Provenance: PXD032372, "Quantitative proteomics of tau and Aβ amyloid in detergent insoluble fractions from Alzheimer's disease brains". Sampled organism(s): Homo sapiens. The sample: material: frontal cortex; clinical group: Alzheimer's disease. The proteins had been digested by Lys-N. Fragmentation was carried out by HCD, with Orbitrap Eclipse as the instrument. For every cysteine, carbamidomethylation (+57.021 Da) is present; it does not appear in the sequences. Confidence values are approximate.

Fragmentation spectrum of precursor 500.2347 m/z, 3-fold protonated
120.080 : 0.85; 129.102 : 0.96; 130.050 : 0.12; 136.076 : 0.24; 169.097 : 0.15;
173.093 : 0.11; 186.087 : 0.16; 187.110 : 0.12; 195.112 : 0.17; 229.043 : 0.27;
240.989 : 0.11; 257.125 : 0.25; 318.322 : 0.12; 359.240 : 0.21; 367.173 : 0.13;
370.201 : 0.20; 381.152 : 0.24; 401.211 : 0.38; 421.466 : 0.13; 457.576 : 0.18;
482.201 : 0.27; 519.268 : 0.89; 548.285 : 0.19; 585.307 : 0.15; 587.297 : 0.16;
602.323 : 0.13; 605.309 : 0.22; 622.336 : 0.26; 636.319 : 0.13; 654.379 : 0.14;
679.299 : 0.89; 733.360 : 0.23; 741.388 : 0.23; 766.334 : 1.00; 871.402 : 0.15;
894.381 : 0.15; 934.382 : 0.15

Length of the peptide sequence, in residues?
Length: 13 residues.

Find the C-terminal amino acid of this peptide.
Alanine (A)

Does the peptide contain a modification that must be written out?
No.

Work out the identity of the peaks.
y3 +LRA (359.24), y4 +C (519.27), y5 +C (679.30), y6 +S (766.33), y7 +Q (894.38), b4 (401.21), b5 +F (548.29), b6 +G (605.31), b7 +Q (733.36), y8-NH3 (934.38), b2-NH3 (169.10), b6-H2O (587.30), b9-NH3++ (482.20), int. GQ (186.09), immonium F (120.08)

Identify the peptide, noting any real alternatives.
1. KGSQFGQSCCLRA, probability 99%